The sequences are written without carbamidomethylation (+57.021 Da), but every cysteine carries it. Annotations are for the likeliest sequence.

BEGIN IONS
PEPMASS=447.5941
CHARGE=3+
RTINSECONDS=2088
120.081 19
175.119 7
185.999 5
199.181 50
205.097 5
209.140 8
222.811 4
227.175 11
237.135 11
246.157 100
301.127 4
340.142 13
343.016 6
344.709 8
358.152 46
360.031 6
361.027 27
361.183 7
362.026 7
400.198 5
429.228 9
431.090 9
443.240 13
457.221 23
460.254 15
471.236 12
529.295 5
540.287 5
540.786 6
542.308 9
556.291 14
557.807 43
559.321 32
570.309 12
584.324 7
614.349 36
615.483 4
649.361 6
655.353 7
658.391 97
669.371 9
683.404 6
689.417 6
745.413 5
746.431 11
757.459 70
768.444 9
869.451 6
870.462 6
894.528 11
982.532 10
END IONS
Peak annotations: y1 175.119 | y2 246.157 | y3 361.183 | y4 460.254 | y5 559.321 | y6 658.391 | y7 757.459 | y8 894.528 | y9²⁺ 529.295 | y10²⁺ 557.807 | y11²⁺ 614.349 | b2 227.175 | b5 584.324 | a2 199.181 | int. HV-CO 209.140 | int. HV 237.135 | int. GYH 358.152 | int. YHV 400.198 | int. GYHV 457.221 | int. LGYH 471.236
ID: LLGYHVVVVDAR
Estimated probability: 99%
Mods: none
Chemical formula: C62H101N17O16
Theoretical neutral mass: 1339.7612 Da
Error: -0.6 ppm
Bond coverage: 11 of 11
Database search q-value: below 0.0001
Taxon: Ferrimicrobium acidiphilum
Measured neutral mass: 1339.760 Da
Order not shown by the fragments: none

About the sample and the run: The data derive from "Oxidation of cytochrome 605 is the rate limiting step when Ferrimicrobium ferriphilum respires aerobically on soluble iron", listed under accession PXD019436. The material is from Ferrimicrobium acidiphilum DSM 19497. Sample conditions: strain: DSM 19497; material: cells. Digest: trypsin. Run on Orbitrap Fusion, fragmented with HCD.